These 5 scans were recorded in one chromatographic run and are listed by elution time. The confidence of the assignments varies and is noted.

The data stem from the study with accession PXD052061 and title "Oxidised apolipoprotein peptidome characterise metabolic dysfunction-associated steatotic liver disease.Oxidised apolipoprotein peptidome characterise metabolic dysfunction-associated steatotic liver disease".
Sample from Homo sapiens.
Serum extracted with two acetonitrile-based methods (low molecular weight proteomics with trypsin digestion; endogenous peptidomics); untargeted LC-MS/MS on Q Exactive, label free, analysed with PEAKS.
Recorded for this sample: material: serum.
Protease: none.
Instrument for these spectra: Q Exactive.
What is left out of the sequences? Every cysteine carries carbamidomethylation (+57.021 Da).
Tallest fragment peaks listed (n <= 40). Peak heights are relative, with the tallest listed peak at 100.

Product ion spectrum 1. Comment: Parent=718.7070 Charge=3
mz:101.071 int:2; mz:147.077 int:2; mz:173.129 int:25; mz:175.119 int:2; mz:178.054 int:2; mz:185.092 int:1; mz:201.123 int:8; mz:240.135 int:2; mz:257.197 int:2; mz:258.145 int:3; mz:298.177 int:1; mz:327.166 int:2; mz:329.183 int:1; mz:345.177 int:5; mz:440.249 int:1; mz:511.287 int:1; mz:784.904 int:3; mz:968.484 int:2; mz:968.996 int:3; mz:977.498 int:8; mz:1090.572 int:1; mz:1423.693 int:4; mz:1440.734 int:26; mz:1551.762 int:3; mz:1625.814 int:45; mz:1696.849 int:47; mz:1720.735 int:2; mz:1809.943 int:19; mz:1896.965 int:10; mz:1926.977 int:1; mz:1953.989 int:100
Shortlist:
* TVGSLAGQPLQERAQAWGER (probable, 90%)
PTMs: none
Bond coverage: 8 of 19
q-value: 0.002
Taxon: Homo sapiens
Annotated peaks: 175.119 y1 | 1440.734 y12 | 784.904 y13^2 | 1625.814 y14 | 1696.849 y15 | 1809.943 y16 | 1896.965 y17 | 1953.989 y18 | 977.498 y18^2 | 201.123 b2 | 258.145 b3 | 345.177 b4 | 1551.762 y13-17 | 240.135 b3-18 | 327.166 b4-18 | 440.249 b5-18 | 511.287 b6-18 | 173.129 a2 | 329.183 internal GSLA | 101.071 imm(Q)

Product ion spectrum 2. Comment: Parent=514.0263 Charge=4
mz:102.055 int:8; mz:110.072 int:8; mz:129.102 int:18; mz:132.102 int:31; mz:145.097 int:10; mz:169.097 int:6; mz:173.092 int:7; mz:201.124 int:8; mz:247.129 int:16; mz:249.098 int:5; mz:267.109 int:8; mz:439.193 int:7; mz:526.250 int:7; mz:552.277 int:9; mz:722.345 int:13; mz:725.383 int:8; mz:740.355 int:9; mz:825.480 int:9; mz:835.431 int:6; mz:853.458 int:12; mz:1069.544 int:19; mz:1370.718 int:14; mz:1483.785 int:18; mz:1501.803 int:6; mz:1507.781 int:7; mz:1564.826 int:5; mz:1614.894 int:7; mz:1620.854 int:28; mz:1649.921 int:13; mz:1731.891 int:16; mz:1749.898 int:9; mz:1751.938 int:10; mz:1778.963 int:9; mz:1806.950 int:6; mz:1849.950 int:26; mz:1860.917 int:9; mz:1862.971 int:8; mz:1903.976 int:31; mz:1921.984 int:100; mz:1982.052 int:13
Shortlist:
* ATEHLSTLSEKAKPALEDL (secure, 99%)
PTMs: none
Bond coverage: 9 of 18
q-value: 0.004
Taxon: Homo sapiens
Annotated peaks: 132.102 y1 | 247.129 y2 | 1501.803 y14 | 1614.894 y15 | 1751.938 y16 | 1982.052 y18 | 173.092 b2 | 439.193 b4 | 552.277 b5 | 740.355 b7 | 1564.826 b15 | 1806.950 b17 | 1921.984 b18 | 1483.785 y14-18 | 1862.971 y17-18 | 722.345 b7-18 | 835.431 b8-18 | 526.250 b10-18^2 | 1903.976 b18-18 | 145.097 a2 | 1778.963 a17 | 169.097 internal PA | 201.124 internal LS | 249.098 internal EH-18 | 267.109 internal EH | 102.055 imm(E) | 110.072 imm(H)

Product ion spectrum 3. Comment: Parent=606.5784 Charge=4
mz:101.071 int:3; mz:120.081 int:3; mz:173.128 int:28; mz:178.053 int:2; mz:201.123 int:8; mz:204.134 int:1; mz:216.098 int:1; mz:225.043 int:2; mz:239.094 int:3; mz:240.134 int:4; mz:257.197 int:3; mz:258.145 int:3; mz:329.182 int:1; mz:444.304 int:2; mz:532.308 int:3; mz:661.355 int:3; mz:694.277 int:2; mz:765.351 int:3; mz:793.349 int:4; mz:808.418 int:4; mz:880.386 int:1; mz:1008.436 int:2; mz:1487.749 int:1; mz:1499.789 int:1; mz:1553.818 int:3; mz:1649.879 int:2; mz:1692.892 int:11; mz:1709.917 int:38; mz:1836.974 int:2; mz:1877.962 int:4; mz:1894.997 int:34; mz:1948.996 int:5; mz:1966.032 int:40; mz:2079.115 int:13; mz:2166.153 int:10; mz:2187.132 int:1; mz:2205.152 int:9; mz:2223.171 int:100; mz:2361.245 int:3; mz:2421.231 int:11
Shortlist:
* TVGSLAGQPLQERAQAWGERLR (probable, 90%)
PTMs: none
Bond coverage: 8 of 21
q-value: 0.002
Taxon: Homo sapiens
Annotated peaks: 444.304 y3 | 1499.789 y12 | 1709.917 y14 | 1894.997 y16 | 1966.032 y17 | 2079.115 y18 | 2166.153 y19 | 2223.171 y20 | 201.123 b2 | 258.145 b3 | 1692.892 y14-17 | 1877.962 y16-17 | 1948.996 y17-17 | 2205.152 y20-18 | 240.134 b3-18 | 173.128 a2 | 329.182 internal GSLA | 101.071 imm(Q)

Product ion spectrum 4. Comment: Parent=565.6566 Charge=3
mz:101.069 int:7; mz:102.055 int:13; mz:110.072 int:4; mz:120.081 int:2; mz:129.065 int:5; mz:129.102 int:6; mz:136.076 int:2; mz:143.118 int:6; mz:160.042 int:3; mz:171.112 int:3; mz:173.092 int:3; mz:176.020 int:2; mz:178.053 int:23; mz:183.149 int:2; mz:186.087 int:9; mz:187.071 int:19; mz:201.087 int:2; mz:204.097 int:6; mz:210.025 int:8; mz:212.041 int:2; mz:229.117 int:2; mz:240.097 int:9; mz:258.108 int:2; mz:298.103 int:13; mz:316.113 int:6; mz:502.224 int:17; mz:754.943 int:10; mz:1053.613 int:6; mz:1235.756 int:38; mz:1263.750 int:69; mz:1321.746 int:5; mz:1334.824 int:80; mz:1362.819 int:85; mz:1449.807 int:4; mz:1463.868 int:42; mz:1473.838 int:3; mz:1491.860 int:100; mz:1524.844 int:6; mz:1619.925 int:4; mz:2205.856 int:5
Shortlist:
* GLSAIRERLGPLVEQG (probable, 90%)
PTMs: none
Bond coverage: 6 of 15
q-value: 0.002
Taxon: Homo sapiens
Annotated peaks: 204.097 y2 | 1524.844 y14 | 171.112 b2 | 1053.613 b10 | 1263.750 b12 | 1362.819 b13 | 1491.860 b14 | 1619.925 b15 | 186.087 y2-18 | 187.071 y2-17 | 316.113 y3-17 | 1473.838 b14-18 | 143.118 a2 | 1235.756 a12 | 1334.824 a13 | 1463.868 a14 | 229.117 internal VE | 240.097 internal EQ-18 | 258.108 internal EQ | 102.055 imm(E)

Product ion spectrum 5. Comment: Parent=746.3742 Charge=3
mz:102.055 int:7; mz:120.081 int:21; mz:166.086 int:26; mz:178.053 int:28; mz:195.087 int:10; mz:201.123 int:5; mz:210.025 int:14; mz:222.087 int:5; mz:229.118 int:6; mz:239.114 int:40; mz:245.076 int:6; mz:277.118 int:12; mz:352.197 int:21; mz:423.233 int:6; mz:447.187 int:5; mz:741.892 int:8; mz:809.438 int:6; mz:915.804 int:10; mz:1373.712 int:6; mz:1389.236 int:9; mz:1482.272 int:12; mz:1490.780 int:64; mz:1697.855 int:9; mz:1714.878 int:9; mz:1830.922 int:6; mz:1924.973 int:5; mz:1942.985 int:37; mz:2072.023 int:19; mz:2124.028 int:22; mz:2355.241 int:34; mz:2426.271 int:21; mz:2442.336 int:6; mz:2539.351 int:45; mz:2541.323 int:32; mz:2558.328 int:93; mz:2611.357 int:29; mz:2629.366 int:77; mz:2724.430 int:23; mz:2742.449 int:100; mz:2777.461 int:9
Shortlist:
* IDQNVEELKGRLTPYADEF (uncertain, 60%)
* other (uncertain, 40%)
Annotated peaks: 166.086 y1 | 2124.028 y18 | 229.118 b2 | 1942.985 b17 | 2072.023 b18 | 277.118 y2-18 | 1924.973 b17-18 | 201.123 a2 | 102.055 imm(E) | 120.081 imm(F)